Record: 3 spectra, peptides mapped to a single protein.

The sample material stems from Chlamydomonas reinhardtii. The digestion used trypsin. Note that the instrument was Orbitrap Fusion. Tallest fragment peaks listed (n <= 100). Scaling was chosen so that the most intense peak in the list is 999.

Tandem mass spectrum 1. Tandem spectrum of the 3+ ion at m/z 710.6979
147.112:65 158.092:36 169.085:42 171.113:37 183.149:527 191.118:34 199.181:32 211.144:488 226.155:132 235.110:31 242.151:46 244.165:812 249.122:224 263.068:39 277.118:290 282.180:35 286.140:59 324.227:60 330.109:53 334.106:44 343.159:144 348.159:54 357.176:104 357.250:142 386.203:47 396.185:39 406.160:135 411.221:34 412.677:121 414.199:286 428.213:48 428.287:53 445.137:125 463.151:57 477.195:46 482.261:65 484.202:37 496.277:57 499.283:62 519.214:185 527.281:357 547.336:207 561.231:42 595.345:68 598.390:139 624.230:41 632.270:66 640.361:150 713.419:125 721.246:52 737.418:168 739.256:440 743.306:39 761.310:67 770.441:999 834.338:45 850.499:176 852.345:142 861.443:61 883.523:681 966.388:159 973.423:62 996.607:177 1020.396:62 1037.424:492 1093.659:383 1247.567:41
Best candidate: FEEAM(ox)DINAPLLGDVAALPK (99%)
Explained peaks: 147.112 y1, 171.113 internal LG, 183.149 internal PL-CO, 211.144 internal PL, 226.155 y2-H2O, 242.151 internal VAA, 244.165 y2, 249.122 a2, 263.068 internal M(ox)D, 277.118 b2, 282.180 internal APL, 286.140 internal LGD, 324.227 internal PLL, 334.106 internal AM(ox)D, 343.159 internal DIN, 357.176 internal DVAA, 357.250 y3, 406.160 b3, 414.199 internal DINA, 428.287 y4, 463.151 internal EAM(ox)D, 477.195 b4, 496.277 internal PLLGD, 547.336 y11++, 595.345 internal PLLGDV, 598.390 y6, 624.230 b5, 713.419 y7, 721.246 b6-H2O, 739.256 b6, 770.441 y8, 834.338 b7-H2O, 852.345 b7, 883.523 y9, 966.388 b8, 973.423 b9-CH4SO, 996.607 y10, 1020.396 b9-NH3, 1037.424 b9, 1093.659 y11, 1247.567 b11

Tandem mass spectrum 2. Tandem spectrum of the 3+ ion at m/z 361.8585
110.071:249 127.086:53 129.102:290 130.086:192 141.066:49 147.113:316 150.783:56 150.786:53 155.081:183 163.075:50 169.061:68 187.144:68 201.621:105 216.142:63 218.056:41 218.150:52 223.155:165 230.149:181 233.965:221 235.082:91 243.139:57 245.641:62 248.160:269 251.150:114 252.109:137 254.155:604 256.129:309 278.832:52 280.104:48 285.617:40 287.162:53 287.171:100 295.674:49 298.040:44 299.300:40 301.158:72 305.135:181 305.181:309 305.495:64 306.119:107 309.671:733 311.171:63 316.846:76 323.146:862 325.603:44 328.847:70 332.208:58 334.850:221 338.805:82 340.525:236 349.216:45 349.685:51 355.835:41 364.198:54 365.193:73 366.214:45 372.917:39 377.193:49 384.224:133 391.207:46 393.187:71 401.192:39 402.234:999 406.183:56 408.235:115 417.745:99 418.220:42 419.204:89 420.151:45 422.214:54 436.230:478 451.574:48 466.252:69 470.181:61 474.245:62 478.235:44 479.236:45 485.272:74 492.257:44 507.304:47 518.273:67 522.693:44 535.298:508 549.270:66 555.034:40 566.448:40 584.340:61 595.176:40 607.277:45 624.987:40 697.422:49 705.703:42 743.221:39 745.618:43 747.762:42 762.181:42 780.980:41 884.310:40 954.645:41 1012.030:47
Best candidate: ANHIVM(ox)PGTK (99%)
Explained peaks: 110.071 H immonium, 127.086 internal PG-CO, 129.102 y1-H2O, 130.086 y1-NH3, 147.113 y1, 155.081 internal PG, 169.061 b2-NH3, 201.621 y4++, 223.155 internal HI-CO, 230.149 y2-H2O, 248.160 y2, 251.150 internal HI, 252.109 internal NH, 256.129 internal PGT, 287.171 y3-H2O, 305.135 b3-H2O, 305.181 y3, 306.119 b3-NH3, 323.146 b3, 340.525 parent-CH4SO+++, 365.193 internal NHI, 384.224 y4-H2O, 402.234 y4, 408.235 a4, 418.220 b4-H2O, 419.204 b4-NH3, 436.230 b4, 485.272 y5-CH4SO, 507.304 a5, 518.273 b5-NH3, 535.298 b5, 549.270 y5, 584.340 y6-CH4SO, 697.422 y7-CH4SO

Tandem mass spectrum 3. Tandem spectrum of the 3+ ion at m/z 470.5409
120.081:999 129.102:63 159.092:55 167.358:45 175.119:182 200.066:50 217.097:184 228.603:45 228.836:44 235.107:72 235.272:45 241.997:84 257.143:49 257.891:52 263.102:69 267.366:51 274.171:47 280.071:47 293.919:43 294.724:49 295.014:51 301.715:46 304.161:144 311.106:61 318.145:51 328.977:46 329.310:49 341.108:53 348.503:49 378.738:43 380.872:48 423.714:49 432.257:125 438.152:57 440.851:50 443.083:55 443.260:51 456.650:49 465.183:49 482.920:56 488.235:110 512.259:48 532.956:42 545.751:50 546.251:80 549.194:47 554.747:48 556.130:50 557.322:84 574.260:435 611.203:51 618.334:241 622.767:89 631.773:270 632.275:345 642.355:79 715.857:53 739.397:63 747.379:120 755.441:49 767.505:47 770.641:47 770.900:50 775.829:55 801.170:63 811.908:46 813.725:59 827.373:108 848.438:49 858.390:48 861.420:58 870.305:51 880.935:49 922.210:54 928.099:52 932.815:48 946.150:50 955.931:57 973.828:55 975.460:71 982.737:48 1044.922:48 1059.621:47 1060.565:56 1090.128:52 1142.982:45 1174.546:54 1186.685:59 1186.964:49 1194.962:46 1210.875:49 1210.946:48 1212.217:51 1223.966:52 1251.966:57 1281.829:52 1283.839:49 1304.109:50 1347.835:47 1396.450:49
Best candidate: FDGDNNEWKER (99%)
Explained peaks: 120.081 F immonium, 159.092 W immonium, 175.119 y1, 235.107 a2, 263.102 b2, 304.161 y2, 432.257 y3, 488.235 y7++, 545.751 y8++, 549.194 b5, 574.260 y9++, 618.334 y4, 622.767 y10-H2O++, 631.773 y10++, 632.275 y10++ iso1, 747.379 y5, 861.420 y6, 975.460 y7

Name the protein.
RanBD1 domain-containing protein (CHLRE_09g394450v5, A0A2K3DD98).

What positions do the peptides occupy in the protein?
FDGDNNEWKER (103-113), ANHIVMPGTK (143-152), FEEAMDINAPLLGDVAALPK (197-216).

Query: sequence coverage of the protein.
covered=41; length=246 residues; coverage=17%